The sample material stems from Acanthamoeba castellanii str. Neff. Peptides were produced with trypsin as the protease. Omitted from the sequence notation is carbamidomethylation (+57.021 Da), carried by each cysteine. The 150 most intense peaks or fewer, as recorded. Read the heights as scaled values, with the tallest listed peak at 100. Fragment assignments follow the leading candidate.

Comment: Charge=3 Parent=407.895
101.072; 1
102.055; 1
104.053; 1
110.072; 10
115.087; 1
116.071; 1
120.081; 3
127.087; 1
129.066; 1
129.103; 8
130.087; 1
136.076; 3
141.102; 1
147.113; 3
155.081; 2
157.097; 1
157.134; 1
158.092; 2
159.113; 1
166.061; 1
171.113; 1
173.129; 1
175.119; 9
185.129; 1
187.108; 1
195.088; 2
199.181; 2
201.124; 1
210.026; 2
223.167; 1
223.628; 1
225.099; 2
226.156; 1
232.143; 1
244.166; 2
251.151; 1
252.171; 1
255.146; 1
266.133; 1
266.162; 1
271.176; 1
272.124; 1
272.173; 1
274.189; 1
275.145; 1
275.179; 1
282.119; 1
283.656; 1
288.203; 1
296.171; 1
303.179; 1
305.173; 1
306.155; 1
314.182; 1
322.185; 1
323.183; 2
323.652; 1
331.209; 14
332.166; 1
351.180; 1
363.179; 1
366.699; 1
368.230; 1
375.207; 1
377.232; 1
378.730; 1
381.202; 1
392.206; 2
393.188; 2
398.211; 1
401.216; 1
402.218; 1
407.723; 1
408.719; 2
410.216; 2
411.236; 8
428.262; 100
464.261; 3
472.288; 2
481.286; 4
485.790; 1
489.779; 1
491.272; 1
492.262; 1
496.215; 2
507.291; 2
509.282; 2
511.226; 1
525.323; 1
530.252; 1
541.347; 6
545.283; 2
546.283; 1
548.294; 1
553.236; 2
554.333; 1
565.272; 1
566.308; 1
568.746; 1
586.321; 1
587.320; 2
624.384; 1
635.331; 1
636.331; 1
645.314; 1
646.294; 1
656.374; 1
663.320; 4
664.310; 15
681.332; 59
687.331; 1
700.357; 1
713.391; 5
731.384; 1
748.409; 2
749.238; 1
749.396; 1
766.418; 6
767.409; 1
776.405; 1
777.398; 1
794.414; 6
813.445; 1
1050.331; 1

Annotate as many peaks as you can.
{"175.119": "y1 +R", "274.189": "y2 +V", "331.209": "y3 +G", "428.262": "y4 +P", "541.347": "y5 +I", "271.176": "y5++", "656.374": "y6 +D", "713.391": "y7 +G", "323.183": "b3 +KGH", "410.216": "b4 +S", "509.282": "b5 +V", "255.146": "b5++", "566.308": "b6 +G", "283.656": "b6++", "681.332": "b7 +D", "794.414": "b8 +I", "158.092": "y1-NH3", "314.182": "y3-NH3", "411.236": "y4-NH3", "305.173": "b3-H2O", "306.155": "b3-NH3", "392.206": "b4-H2O", "393.188": "b4-NH3", "491.272": "b5-H2O", "492.262": "b5-NH3", "548.294": "b6-H2O", "275.145": "b6-NH3++", "663.320": "b7-H2O", "664.310": "b7-NH3", "332.166": "b7-H2O++", "776.405": "b8-H2O", "777.398": "b8-NH3", "481.286": "a5", "766.418": "a8", "127.087": "int(PG-CO)", "129.103": "int(VG-CO)", "155.081": "int(PG)", "157.097": "int(VG)", "159.113": "int(SV-CO)", "187.108": "int(SV)", "195.088": "int(GH)", "225.099": "int(HS)", "272.124": "int(VGD)", "282.119": "int(GHS)", "110.072": "imm. H"}

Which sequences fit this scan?
KGHSVGDIPGVR
Assignment confidence: firm

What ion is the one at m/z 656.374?
m/z 656.374 is y6: the last 6 residues (DIPGVR), charge 1+.

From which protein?
Ribosomal protein S23 (S12), putative (ACA1_232480, L8H109), residues 106 to 117.

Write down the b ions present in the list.
b3, b4, b5, b6, b7 and b8.

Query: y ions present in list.
y1, y2, y3, y4, y5, y6 and y7.